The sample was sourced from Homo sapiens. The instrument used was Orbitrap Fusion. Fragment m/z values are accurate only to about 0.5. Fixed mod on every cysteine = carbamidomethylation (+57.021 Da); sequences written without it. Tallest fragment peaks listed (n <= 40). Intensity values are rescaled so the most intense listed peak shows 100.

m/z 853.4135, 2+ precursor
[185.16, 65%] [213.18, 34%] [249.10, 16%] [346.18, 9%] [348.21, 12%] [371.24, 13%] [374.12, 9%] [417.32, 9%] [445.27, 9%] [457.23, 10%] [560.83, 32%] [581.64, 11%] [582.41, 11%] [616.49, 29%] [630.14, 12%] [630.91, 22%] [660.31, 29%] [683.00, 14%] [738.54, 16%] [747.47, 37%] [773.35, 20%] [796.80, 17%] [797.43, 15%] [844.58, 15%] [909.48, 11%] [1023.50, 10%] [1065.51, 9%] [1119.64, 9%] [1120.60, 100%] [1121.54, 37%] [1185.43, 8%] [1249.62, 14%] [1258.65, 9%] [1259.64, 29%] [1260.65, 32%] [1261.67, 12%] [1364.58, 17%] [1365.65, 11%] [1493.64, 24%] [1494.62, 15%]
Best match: IVEDEPNK(+8.01)ICEADR(+10.01) (99%)
Modifications: a heavy SILAC label on K8 and a heavy SILAC label on R14 | Elemental formula: C57[13C]12H114N14[15N]6O27S | Theoretical neutral mass: 1704.8108 Da | Precursor error: +1.0 ppm | Explained intensity: 72% | Backbone bonds with an ion: 10 of 13 | Taxon: Homo sapiens | Observed mass: 1704.812 Da
Interpreted peaks:
m/z 371.24: y3
m/z 660.31: y5
m/z 773.35: y6
m/z 909.48: y7
m/z 1023.50: y8
m/z 1120.60: y9
m/z 560.83: y9(2+)
m/z 1249.62: y10
m/z 1364.58: y11
m/z 683.00: y11(2+)
m/z 1493.64: y12
m/z 747.47: y12(2+)
m/z 796.80: y13(2+)
m/z 213.18: b2
m/z 457.23: b4
m/z 797.43: b7
m/z 616.49: y10-H2O(2+)
m/z 738.54: y12-H2O(2+)
m/z 185.16: y1 or a2
m/z 844.58: precursor-H2O(2+)
m/z 1121.54: y9 iso1
m/z 1365.65: y11 iso1
m/z 1494.62: y12 iso1